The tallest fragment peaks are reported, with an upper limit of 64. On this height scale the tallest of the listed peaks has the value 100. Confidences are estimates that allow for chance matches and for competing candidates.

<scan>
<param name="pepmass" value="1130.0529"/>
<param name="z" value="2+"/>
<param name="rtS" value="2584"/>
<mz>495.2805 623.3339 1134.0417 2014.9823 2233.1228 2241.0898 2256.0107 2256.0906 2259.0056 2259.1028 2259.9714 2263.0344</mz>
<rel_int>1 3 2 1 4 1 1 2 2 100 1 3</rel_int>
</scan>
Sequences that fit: {"MIHIQPSDVLEEGNGYSLEK": "60%"}
What each peak is:
m/z 495.2805: b4
m/z 623.3339: b5
m/z 2014.9823: y18
m/z 2259.1028: p

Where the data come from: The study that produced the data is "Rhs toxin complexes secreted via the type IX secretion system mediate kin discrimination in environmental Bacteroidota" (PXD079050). Material from Chryseobacterium nematophagum was analysed. Sample conditions: material: culture supernatant (secreted proteins); time: overnight culture; extract: TCA precipitation. Enzyme used for proteolysis: trypsin. The mass spectrometer was timsTOF HT.